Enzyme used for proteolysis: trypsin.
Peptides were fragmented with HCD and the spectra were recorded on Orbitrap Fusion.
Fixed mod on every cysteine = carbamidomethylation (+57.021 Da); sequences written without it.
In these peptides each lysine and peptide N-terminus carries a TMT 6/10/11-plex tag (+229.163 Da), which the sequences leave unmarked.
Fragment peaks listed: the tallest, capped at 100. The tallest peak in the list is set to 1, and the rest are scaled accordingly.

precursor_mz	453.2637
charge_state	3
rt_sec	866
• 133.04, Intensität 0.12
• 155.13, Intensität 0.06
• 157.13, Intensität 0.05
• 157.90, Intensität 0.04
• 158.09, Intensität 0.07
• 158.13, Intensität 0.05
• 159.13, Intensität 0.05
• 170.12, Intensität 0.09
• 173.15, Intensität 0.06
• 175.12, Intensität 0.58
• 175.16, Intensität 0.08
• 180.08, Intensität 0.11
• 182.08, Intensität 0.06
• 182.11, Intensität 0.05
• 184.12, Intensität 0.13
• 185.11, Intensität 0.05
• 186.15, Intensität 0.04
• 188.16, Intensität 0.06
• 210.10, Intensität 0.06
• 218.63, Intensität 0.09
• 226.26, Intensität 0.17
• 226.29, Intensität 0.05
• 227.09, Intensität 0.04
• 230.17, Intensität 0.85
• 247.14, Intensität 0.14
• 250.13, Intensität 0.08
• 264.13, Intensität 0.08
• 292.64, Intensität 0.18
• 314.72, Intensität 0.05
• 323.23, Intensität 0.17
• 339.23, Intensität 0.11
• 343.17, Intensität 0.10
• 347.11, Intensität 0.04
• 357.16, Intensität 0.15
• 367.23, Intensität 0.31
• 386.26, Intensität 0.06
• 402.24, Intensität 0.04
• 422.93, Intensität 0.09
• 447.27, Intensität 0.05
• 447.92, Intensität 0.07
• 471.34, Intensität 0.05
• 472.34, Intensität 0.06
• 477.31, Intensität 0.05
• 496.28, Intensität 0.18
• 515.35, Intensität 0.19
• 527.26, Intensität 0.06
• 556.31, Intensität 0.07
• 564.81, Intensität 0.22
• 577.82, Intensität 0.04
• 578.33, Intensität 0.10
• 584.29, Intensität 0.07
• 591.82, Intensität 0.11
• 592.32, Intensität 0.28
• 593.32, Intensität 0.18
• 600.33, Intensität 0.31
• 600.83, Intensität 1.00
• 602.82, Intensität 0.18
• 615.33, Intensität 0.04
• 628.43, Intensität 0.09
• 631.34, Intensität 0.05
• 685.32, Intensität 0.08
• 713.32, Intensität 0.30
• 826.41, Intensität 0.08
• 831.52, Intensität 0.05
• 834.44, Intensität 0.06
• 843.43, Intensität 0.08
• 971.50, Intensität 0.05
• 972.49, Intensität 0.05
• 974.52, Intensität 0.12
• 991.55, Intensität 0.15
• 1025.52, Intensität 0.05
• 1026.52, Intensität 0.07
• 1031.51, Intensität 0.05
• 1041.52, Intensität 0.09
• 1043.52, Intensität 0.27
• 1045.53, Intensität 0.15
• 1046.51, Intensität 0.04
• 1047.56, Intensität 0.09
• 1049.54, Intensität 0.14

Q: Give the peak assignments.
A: y1 = 175.12 | y3++ = 323.23 | y5 = 831.52 | y6 = 991.55 | y6++ = 496.28 | b1 = 367.23 | b1++ = 184.12 | b2 = 527.26 | b2++ = 264.13 | b3++ = 292.64 | b4 = 713.32 | b4++ = 357.16 | b5 = 826.41 | y1-NH3 = 158.09 | y2-NH3 = 515.35 | y3-NH3 = 628.43 | y3-NH3++ = 314.72 | y6-NH3 = 974.52 | a1 = 339.23 | a4 = 685.32 | immonium C(cam) = 133.04 | whole tag = 230.17

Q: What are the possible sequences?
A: HCGELKR, confident, 99%

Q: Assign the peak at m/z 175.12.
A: The peak at m/z 175.12 is the ion y1, which here means the last residue (R), charge 1+.

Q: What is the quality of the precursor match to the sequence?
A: The computed m/z is 453.2640; the error is therefore -0.7 ppm.